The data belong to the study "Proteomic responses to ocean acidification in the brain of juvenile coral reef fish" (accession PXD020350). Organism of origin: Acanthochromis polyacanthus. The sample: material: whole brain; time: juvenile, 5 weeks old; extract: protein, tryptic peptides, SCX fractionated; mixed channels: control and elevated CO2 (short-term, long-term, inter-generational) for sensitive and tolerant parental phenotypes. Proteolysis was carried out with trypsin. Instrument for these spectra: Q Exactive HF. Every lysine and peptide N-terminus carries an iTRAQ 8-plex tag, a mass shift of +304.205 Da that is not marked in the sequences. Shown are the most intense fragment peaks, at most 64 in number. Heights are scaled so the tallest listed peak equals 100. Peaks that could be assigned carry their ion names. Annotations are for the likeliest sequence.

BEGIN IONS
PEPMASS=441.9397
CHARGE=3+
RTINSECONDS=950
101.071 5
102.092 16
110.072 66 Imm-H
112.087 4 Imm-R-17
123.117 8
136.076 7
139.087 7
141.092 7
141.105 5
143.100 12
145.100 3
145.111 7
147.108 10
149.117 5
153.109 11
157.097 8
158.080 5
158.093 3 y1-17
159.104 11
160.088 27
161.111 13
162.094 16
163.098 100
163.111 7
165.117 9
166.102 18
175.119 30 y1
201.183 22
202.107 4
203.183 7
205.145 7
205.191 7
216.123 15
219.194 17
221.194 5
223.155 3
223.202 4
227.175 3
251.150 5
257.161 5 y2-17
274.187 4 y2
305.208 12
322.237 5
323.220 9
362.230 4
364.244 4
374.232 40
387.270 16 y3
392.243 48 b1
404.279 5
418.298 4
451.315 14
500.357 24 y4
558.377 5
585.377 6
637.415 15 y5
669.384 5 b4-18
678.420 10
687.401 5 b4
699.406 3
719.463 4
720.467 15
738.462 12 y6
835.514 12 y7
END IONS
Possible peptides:
1) SPPTHLLVR, 0.99
Chemical formula: C53[13C]7H102N17[15N]O15
Monoisotopic mass: 1322.7977 Da
Error: -0.3 ppm
Bond coverage: 8 of 8
Observed mass: 1322.797 Da